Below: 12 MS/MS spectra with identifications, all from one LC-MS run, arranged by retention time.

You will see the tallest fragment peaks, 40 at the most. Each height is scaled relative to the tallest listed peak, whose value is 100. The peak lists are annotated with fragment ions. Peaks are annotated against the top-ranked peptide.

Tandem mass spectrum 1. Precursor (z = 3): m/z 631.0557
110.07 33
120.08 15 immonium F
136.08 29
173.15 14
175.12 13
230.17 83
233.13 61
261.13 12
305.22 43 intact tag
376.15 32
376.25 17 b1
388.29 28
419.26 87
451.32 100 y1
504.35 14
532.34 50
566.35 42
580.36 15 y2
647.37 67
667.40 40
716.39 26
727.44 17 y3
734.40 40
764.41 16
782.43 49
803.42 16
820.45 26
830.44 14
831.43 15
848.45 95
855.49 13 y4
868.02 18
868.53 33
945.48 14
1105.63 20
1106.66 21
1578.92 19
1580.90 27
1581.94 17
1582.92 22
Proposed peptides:
- [TMTpro]-AK[TMTpro]VEQFEK[TMTpro] | 90%

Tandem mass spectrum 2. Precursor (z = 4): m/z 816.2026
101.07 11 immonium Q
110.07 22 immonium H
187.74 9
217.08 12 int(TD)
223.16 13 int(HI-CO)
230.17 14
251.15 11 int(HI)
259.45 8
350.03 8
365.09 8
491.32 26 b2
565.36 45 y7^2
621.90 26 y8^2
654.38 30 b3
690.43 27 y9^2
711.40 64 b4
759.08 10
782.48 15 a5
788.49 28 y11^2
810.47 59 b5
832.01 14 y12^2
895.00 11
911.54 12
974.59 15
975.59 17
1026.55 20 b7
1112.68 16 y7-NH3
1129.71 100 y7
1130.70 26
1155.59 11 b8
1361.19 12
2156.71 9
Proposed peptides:
- [TMTpro]-SVYGVTDETQSQSPVHIPSQPIRK[TMTpro] | 90%

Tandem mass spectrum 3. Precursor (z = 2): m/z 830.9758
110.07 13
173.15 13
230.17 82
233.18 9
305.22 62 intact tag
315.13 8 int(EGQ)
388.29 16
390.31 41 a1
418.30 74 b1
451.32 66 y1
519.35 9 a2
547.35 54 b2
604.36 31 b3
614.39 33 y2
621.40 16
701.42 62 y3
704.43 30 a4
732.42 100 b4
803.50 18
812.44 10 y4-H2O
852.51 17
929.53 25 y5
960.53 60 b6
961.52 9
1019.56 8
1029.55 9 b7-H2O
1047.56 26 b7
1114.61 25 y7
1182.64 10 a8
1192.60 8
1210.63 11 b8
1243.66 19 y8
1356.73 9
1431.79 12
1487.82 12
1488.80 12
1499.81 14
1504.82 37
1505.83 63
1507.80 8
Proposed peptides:
- [TMTpro]-LEGQVESYK[TMTpro] | 99%

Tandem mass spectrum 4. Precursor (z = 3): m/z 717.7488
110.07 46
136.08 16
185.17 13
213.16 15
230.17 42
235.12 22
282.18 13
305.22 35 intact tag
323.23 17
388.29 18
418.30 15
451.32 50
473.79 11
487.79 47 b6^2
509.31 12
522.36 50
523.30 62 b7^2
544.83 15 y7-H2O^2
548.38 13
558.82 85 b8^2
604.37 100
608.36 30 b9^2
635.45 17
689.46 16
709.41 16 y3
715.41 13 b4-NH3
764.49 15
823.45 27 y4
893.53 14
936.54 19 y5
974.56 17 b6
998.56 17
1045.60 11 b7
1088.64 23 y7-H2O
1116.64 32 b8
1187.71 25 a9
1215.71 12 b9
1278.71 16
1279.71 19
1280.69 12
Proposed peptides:
- [TMTpro]-REAALEAAVLNK[TMTpro]EE | 90%

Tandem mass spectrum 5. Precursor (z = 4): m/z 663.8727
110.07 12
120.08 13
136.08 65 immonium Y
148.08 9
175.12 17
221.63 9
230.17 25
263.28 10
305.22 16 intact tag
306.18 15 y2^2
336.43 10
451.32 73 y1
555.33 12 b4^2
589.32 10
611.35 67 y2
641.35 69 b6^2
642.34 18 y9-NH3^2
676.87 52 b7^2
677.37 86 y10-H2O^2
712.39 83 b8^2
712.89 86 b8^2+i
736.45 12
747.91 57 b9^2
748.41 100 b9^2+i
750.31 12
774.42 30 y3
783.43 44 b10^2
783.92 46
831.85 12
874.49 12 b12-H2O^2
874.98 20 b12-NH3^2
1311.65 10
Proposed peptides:
- [TMTpro]-K[TMTpro]DQEGDAAAALSLYC[Carbamidomethyl]K[TMTpro] | 99%

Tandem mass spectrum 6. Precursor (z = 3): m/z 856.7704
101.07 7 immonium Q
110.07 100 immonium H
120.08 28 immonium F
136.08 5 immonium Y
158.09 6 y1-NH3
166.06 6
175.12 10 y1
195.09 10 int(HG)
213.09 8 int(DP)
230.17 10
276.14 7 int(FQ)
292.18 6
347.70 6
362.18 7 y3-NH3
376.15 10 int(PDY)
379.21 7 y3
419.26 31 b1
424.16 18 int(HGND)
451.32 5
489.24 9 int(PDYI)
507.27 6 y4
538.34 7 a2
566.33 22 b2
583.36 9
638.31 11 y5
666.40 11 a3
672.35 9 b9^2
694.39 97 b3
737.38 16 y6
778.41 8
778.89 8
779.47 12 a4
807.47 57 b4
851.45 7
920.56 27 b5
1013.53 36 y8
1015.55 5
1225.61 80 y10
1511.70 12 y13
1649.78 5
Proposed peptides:
- [TMTpro]-NFQIIHGNDPDYIVMQFGR | 90%

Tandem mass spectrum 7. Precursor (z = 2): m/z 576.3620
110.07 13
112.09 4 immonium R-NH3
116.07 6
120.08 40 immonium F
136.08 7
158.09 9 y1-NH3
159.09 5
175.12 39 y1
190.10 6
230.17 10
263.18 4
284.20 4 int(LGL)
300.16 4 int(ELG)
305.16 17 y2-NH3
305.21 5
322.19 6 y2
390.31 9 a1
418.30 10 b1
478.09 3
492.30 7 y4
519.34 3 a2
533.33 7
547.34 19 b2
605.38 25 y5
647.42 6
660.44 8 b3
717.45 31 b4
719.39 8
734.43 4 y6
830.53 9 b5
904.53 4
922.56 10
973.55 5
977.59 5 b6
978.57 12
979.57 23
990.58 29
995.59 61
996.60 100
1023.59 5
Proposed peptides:
- [TMTpro]-LELGLFR | 99%

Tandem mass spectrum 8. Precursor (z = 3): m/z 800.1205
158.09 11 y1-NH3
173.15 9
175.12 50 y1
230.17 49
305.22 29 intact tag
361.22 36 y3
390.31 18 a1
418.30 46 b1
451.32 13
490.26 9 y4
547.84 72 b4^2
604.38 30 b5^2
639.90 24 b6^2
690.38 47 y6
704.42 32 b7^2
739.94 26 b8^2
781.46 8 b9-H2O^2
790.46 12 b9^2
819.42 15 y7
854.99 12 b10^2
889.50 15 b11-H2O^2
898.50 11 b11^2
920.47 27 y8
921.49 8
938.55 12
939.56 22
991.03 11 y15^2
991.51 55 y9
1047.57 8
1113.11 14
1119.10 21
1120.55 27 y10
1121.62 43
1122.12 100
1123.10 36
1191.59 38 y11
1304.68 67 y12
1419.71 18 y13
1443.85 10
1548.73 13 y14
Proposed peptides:
- [TMTpro]-LK[TMTpro]EDLAEATESLESVR | 99%

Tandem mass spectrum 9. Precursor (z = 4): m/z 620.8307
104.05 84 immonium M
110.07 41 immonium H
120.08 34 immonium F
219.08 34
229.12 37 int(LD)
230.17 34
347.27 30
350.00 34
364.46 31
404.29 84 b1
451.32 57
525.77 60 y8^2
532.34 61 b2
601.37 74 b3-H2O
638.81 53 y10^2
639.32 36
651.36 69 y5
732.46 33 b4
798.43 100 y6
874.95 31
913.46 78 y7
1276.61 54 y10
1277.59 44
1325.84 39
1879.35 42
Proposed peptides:
- [TMTpro]-VQSLLDMLPEHDFPEHLR | 90%

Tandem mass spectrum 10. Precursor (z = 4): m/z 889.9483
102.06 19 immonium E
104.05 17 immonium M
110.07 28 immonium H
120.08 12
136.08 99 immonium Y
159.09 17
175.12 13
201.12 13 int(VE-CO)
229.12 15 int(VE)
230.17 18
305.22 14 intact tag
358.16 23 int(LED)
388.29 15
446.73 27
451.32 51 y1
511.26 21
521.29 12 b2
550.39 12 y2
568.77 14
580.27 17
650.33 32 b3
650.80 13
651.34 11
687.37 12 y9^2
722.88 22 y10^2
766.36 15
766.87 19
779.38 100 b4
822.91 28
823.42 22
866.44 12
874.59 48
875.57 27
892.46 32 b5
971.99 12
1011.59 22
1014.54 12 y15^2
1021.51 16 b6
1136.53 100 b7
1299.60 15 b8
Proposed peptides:
- [TMTpro]-SEEELEDYMVEIDILASC[Carbamidomethyl]DHPNIVK[TMTpro] | 99%

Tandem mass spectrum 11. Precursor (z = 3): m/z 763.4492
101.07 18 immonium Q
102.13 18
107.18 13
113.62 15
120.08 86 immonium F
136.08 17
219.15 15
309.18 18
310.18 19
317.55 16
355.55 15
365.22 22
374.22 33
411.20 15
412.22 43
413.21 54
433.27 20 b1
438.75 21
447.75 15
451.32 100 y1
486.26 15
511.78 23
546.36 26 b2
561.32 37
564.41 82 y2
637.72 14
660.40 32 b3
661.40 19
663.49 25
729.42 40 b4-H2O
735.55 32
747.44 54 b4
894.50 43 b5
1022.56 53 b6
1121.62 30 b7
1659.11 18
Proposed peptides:
- [TMTpro]-QINSFQVFVEEVLK[TMTpro] | 99%

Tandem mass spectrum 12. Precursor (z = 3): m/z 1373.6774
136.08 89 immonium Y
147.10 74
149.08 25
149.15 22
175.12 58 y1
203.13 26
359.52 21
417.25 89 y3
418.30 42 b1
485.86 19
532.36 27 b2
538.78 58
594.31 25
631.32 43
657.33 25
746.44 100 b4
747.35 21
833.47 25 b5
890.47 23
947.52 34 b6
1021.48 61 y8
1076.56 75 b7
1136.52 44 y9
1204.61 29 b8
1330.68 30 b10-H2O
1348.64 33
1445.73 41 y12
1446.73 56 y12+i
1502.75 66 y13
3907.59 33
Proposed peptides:
- [TMTpro]-LNVDSNEQGSYVVAMETFTNLGPIVDMC[Carbamidomethyl]VVDLER | 90%

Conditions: Taxonomy: Mus musculus. Peptides were generated by digestion with trypsin. Instrument: Orbitrap Fusion Lumos.